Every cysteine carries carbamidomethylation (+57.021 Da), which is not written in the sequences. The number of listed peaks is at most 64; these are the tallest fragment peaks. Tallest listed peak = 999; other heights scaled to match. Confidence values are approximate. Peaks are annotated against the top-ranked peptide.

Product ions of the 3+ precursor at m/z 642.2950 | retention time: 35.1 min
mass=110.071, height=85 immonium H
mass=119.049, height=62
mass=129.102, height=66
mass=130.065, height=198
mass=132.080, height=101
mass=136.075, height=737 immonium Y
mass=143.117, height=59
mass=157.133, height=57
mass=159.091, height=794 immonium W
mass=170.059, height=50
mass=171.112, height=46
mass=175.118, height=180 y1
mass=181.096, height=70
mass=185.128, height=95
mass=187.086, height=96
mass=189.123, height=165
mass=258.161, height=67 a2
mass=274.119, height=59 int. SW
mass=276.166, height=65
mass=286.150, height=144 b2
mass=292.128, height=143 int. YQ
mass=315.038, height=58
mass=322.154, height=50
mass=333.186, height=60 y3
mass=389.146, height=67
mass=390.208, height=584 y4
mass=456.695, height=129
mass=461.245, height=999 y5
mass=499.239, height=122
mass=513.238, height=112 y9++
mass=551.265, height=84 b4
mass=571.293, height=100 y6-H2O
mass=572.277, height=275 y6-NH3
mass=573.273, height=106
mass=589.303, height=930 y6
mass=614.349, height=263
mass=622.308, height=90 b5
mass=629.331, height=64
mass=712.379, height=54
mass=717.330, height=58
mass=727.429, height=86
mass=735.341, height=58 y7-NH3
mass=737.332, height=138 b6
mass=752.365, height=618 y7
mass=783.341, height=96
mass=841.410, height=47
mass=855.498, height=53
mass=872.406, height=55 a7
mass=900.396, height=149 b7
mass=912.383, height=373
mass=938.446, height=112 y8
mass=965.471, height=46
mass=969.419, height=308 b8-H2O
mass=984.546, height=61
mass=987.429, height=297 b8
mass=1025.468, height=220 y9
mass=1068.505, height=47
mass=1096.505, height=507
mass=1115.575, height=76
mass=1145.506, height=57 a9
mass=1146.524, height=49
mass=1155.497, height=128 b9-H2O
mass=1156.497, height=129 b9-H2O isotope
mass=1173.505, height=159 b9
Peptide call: WVQHADYSWYQAGSAR, 0.99
Modifications: none; Elemental formula: C88H117N25O25; Precursor error: -1.1 ppm; Share of listed intensity explained: 69%; Backbone bonds with an ion: 12 of 15; Observed mass: 1923.863 Da; Residues whose order the peaks leave open: W1-V2, Q3-H4, S14-A15

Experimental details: Material from Homo sapiens was analysed. Fragmentation type: HCD.